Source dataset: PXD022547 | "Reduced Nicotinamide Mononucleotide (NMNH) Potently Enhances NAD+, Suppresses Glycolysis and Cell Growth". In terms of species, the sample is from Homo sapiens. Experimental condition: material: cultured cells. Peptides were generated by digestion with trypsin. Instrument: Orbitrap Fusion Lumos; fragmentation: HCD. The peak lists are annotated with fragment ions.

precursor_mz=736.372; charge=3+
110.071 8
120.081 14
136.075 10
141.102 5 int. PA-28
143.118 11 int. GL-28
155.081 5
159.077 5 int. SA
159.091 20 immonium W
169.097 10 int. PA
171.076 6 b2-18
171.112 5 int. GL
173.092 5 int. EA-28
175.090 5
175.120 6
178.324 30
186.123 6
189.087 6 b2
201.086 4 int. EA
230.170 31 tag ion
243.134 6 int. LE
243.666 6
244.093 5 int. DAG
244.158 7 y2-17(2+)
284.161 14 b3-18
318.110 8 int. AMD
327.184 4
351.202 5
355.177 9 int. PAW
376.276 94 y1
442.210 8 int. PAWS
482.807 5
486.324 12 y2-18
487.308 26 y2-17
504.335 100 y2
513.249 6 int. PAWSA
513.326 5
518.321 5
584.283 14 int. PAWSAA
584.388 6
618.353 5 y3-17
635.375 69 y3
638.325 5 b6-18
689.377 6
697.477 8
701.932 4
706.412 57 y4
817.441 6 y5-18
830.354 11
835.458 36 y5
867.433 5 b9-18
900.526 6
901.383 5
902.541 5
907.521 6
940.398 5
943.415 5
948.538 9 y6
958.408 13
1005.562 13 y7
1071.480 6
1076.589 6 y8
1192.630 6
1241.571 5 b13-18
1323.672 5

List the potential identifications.
TSLPAWSAAMDAGLEAMQK(+229.16) (very strong, 99%)